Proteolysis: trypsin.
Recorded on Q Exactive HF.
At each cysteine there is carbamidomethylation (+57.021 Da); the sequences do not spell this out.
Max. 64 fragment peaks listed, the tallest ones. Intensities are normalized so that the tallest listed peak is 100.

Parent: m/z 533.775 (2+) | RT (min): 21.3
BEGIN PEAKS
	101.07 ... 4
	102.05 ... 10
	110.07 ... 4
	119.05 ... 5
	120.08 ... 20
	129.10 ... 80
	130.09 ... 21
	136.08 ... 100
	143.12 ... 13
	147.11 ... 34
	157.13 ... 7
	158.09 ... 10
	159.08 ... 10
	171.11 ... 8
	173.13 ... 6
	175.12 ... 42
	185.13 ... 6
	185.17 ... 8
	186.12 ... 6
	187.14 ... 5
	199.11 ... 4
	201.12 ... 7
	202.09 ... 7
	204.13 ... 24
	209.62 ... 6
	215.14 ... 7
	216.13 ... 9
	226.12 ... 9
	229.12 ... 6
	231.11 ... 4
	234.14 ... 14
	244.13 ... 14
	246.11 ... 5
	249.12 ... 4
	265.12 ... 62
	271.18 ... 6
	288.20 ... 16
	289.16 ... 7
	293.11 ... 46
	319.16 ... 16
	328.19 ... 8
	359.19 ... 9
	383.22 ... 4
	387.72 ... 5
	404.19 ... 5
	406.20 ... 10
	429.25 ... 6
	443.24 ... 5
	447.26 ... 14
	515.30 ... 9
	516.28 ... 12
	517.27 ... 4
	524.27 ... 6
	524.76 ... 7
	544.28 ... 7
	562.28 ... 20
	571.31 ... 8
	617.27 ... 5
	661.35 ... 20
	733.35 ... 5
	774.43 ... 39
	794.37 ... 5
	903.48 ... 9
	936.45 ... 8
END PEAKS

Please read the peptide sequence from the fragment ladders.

The precursor appears at m/z 533.775 with charge 2+; its neutral mass is 1065.535 Da.

y ions: C-terminus first, starting mass water plus a proton (19.018):
y1 147.11: +128.09 = K
y2 204.13: +57.02 = G
y3 319.16: +115.03 = D
y4 447.26: +128.10 = K
y5 562.28: +115.02 = D
y6 661.35: +99.07 = V
y7 774.43: +113.08 = L/I
y8 903.48: +129.05 = E
Delta mass, final y ion to intact peptide (MH+): 163.06 = Y

b ladder, read from the N-terminal end, beginning with a proton (1.007):
b2 293.11: +292.10 = a gap, perhaps E + Y
b3 406.20: +113.09 = L/I

Peptide: YELVDKDGK | calculated mass: 1065.534 Da. The steps do not tell L from I, so the letters chosen there are not shown by the ladders.

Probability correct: 99%
Annotation: 147.11 -> y1, 204.13 -> y2, 319.16 -> y3, 447.26 -> y4, 562.28 -> y5, 661.35 -> y6, 774.43 -> y7, 387.72 -> y7++, 903.48 -> y8, 293.11 -> b2, 406.20 -> b3, 129.10 -> y1-H2O, 130.09 -> y1-NH3, 186.12 -> y2-H2O, 429.25 -> y4-H2O, 544.28 -> y5-H2O, 443.24 -> y8-H2O++, 265.12 -> a2, 216.13 -> internal DK-CO, 244.13 -> internal DK, 102.05 -> immonium E, 136.08 -> immonium Y